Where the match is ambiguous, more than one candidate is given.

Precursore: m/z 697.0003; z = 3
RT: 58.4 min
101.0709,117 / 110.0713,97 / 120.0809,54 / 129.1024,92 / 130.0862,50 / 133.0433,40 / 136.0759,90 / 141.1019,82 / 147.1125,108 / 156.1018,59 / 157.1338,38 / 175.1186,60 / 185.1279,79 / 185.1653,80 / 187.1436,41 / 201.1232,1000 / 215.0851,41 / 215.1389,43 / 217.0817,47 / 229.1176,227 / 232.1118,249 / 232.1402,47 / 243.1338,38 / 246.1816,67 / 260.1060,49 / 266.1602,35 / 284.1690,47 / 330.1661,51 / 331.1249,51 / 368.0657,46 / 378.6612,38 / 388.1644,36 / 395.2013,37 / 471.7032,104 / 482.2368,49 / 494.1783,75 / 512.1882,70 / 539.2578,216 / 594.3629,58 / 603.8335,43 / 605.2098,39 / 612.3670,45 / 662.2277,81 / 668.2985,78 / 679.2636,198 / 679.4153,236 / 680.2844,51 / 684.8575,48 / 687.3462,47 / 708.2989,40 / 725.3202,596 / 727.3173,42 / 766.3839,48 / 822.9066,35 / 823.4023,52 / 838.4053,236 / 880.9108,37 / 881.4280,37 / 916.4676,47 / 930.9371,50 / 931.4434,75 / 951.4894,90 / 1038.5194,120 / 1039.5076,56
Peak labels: 175.1186 [y1 +R], 232.1402 [y2 +G], 395.2013 [y3 +Y], 482.2368 [y4 +S], 539.2578 [y5 +G], 668.2985 [y6 +E], 725.3202 [y7 +G], 838.4053 [y8 +I], 951.4894 [y9 +L], 1038.5194 [y10 +S], 822.9066 [y15++], 930.9371 [y17++ +TD], 229.1176 [b2 +DI], 330.1661 [b3 +T], 708.2989 [y7-NH3], 201.1232 [a2], 187.1436 [int. IT-CO], 215.1389 [int. IT], 217.0817 [int. TD], 331.1249 [int. TDN], 136.0759 [Y immonium], 823.4023 [y15++ M+1], 931.4434 [y17++ M+1]
Ranked matches: {"DITDNYGSK(+57.02)SLIGEGSYGR": "moderate"}
Observed mass: 2087.979 Da

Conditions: The sample analysed here came from Arabidopsis thaliana. The sample: material: immunoprecipitated protein; extract: immunoprecipitation, tryptic digest. Digestion: trypsin. Instrument used: Q Exactive HF. Fragmentation used: HCD.